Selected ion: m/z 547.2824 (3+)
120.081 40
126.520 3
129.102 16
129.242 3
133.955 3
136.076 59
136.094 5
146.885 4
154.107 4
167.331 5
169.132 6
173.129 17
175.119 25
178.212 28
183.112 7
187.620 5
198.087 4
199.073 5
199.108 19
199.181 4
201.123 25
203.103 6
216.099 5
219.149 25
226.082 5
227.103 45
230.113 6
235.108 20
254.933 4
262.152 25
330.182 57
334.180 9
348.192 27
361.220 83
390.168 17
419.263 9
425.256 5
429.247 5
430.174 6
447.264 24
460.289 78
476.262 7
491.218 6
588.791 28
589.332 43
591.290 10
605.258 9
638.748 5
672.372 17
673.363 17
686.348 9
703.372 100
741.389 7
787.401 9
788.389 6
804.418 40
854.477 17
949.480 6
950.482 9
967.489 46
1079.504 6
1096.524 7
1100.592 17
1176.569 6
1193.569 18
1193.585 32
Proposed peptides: {"ISFVPEYTNEVVSR": "99%"}
Modified residues: none | Elemental formula: C74H114N18O24 | Precursor mass error: +0.0 ppm | Bond coverage: 12 of 13 | Protein match: Ubiquitin carboxyl-terminal hydrolase (LOC113503645, A0A7E5WL51) | Location: 655-668 | Species: Trichoplusia ni | Measured neutral mass: 1638.825 Da
Annotated peaks: [(120.081, "imm F"), (136.076, "imm Y"), (173.129, "a2"), (175.119, "y1"), (183.112, "b2-18"), (198.087, "internal TN-18"), (199.108, "internal PE-28"), (201.123, "b2"), (216.099, "internal TN"), (227.103, "internal PE"), (235.108, "internal SF"), (262.152, "y2"), (330.182, "b3-18"), (348.192, "b3"), (361.220, "y3"), (390.168, "internal PEY"), (419.263, "a4"), (429.247, "b4-18"), (447.264, "b4"), (460.289, "y4"), (491.218, "internal PEYT"), (589.332, "y5"), (605.258, "internal PEYTN"), (673.363, "b6"), (686.348, "y6-17"), (703.372, "y6"), (787.401, "y7-17"), (804.418, "y7"), (949.480, "y8-18"), (967.489, "y8"), (1079.504, "y9-17"), (1096.524, "y9"), (1176.569, "y10-17"), (1193.585, "y10")]

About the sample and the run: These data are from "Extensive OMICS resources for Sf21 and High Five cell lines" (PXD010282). Species listed for the study: Spodoptera frugiperda and Trichoplusia ni. Experimental condition: strain: High Five; material: cells; extract: tryptic peptides, high pH reversed-phase prefractionated; method: MaxQuant Andromeda peak list, HCD FTMS. Digestion of the proteins employed trypsin. Fragment peaks have been charge-reduced to 1+ wherever their charge could be determined.